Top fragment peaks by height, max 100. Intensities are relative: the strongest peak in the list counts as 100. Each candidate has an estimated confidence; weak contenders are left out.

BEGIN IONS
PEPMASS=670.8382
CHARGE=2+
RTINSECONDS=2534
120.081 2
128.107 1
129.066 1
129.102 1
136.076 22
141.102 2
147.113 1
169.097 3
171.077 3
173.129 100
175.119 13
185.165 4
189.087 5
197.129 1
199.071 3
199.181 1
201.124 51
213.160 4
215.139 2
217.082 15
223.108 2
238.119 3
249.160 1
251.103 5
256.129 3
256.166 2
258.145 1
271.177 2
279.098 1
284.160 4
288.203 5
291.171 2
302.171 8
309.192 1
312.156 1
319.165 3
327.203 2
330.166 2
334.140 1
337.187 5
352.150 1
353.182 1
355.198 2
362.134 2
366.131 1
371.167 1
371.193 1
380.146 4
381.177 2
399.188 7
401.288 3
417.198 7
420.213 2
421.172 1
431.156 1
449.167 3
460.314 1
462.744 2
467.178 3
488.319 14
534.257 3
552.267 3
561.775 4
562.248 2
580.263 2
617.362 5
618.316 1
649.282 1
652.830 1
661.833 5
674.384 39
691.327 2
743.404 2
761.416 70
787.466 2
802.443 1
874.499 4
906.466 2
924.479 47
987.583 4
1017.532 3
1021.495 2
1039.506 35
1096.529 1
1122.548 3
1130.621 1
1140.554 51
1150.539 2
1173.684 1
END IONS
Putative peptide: SLTDYSGESLIR
Conf.: 99%
Mods: none
Molecular formula: C57H93N15O22
Precursor mass error: -0.1 ppm
Intensity explained: 86%
Bond coverage: 10 of 11
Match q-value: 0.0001
Source protein: Slr1590 protein (slr1590, P72968)
Measured neutral mass: 1339.662 Da
Assignments: 136.076 immonium Y, 173.129 a2, 175.119 y1, 189.087 int TD-CO, 197.129 int LT-H2O, 199.071 int TD-H2O, 201.124 b2, 215.139 int LT, 217.082 int TD, 223.108 int YS-CO, 251.103 int YS, 271.177 y2-NH3, 279.098 int DY, 284.160 b3-H2O, 288.203 y2, 302.171 b3, 312.156 int LTD-H2O, 330.166 int LTD, 362.134 int TDY-H2O, 366.131 int DYS, 380.146 int TDY, 399.188 b4-H2O, 401.288 y3, 417.198 b4, 462.744 y8^2, 467.178 int TDYS, 488.319 y4, 552.267 a5, 561.775 y10-H2O^2, 562.248 b5-H2O, 580.263 b5, 617.362 y5, 618.316 y11-H2O^2, 649.282 b6-H2O, 661.833 prec-H2O^2, 674.384 y6, 743.404 y7-H2O, 761.416 y7, 906.466 y8-H2O, 924.479 y8, 1021.495 y9-H2O, 1039.506 y9, 1122.548 y10-H2O, 1140.554 y10

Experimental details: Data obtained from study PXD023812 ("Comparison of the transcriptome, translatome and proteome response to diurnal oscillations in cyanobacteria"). Taxon: Synechocystis sp. PCC 6803 substr. GT-I. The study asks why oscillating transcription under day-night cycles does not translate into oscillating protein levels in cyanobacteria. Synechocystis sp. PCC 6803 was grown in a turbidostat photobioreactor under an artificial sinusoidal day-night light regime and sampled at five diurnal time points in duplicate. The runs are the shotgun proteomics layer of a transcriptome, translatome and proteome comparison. The peptides come from proteins digested with trypsin. For these measurements the instrument was Q Exactive HF and fragmentation was done by HCD.